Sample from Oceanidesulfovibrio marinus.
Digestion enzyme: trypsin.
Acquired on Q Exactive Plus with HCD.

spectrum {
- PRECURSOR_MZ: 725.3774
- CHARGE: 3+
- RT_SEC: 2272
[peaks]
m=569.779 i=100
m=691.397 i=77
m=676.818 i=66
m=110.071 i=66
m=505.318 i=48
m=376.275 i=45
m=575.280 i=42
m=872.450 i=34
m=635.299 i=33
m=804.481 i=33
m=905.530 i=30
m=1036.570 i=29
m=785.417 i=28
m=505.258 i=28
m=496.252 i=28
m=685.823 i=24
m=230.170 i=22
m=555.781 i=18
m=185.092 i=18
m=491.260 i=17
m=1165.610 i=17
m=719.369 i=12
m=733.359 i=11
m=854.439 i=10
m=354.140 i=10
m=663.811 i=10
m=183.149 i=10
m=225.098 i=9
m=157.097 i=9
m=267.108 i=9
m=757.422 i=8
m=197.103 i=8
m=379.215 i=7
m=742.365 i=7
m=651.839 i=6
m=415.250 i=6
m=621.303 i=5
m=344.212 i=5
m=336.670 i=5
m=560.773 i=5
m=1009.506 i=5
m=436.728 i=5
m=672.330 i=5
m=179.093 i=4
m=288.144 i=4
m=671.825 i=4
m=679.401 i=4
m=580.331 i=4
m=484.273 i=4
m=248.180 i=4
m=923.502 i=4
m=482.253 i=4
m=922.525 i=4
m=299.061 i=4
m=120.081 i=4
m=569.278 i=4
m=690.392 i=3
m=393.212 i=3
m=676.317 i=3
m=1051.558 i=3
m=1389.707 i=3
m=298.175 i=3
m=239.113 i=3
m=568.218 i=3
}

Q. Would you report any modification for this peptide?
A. Yes, modified as follows: a TMT 6/10/11-plex tag on the N-terminus, carbamidomethylation on C3 and a TMT 6/10/11-plex tag on K14.

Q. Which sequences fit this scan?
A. [+229.1629]-NAC[+57.0215]PISHEMTLWEK[+229.1629]
Conf.: confident, 99%
Alternative assignments: none

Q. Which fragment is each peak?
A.
- 110.071: Imm-H
- 197.103: internal-SH-CO
- 225.098: internal-SH
- 230.170: tag ion
- 239.113: internal-HE-CO
- 267.108: internal-HE
- 298.175: internal-PIS
- 344.212: b(1)
- 354.140: internal-SHE
- 376.275: y(1)
- 415.250: b(2)
- 496.252: b(7)-H2O^2+
- 505.258: b(7)^2+
- 505.318: y(2)
- 560.773: b(8)-H2O^2+
- 569.779: b(8)^2+
- 575.280: b(3)
- 635.299: b(9)^2+
- 651.839: y(8)^2+
- 672.330: b(4)
- 676.818: b(10)-H2O^2+
- 685.823: b(10)^2+
- 691.397: y(3)
- 719.369: parent-H2O^3+
- 733.359: b(11)-H2O^2+
- 742.365: b(11)^2+
- 757.422: a(5)
- 785.417: b(5)
- 804.481: y(4)
- 854.439: b(6)-H2O
- 872.450: b(6)
- 905.530: y(5)
- 1009.506: b(7)
- 1036.570: y(6)
- 1165.610: y(7)
- 1389.707: y(9)

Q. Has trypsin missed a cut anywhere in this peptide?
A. No.